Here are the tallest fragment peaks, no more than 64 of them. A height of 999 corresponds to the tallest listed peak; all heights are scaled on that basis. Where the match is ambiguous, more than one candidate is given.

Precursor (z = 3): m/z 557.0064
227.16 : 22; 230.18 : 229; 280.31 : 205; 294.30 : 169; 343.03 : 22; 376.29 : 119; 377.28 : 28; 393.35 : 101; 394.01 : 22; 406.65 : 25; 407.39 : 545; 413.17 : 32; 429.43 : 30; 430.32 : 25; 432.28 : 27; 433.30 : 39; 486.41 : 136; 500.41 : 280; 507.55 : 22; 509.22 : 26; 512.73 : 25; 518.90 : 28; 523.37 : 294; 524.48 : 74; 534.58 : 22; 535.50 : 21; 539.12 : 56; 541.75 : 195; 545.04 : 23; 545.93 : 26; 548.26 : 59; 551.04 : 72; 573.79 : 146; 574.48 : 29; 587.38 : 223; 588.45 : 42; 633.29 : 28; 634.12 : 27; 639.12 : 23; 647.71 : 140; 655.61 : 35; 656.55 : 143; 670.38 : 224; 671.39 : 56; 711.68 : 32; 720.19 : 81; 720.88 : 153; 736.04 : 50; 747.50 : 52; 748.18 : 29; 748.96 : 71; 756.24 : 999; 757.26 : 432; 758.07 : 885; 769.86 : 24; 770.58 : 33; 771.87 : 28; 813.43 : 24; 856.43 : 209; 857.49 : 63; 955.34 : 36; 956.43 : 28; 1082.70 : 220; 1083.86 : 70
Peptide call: [+229.1629]-K[+229.1629]PEWFFK[+229.1629] 99%
Modified residues: a TMT 6/10/11-plex tag on the N-terminus, a TMT 6/10/11-plex tag on K1 and a TMT 6/10/11-plex tag on K7
Elemental formula: C75[13C]12H128N13[15N]3O16
Mass error: -2.0 ppm
Share of listed intensity explained: 43%
Taxon: Homo sapiens
Cleavage: one end was not made by the enzyme
Order not fixed by the main ion series: P2-E3
Matched peaks: 294.30 [b1++]; 376.29 [y1]; 377.28 [y1 M+1]; 407.39 [b3++]; 500.41 [b4++]; 523.37 [y2]; 524.48 [y2 M+1]; 541.75 [y6++]; 573.79 [b5++]; 587.38 [b1]; 588.45 [b1 M+1]; 647.71 [b6++]; 656.55 [a2]; 670.38 [y3]; 671.39 [y3 M+1]; 813.43 [b3]; 856.43 [y4]; 857.49 [y4 M+1]; 1082.70 [y6]; 1083.86 [y6 M+1]

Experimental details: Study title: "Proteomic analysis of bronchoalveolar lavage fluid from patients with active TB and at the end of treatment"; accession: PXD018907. The sample was prepared from Homo sapiens. Recorded for this sample: material: bronchoalveolar lavage fluid supernatant; mixed groups: active TB pretreatment and end of treatment in one TMT set; extract: albumin and IgG depleted, C18 StageTip fractionated peptides; fraction: fraction 9. Proteolysis was carried out with trypsin. The spectra come from Orbitrap Fusion Lumos, and fragmentation was by CID. MS2 resolution: low (0.5 m/z tolerance).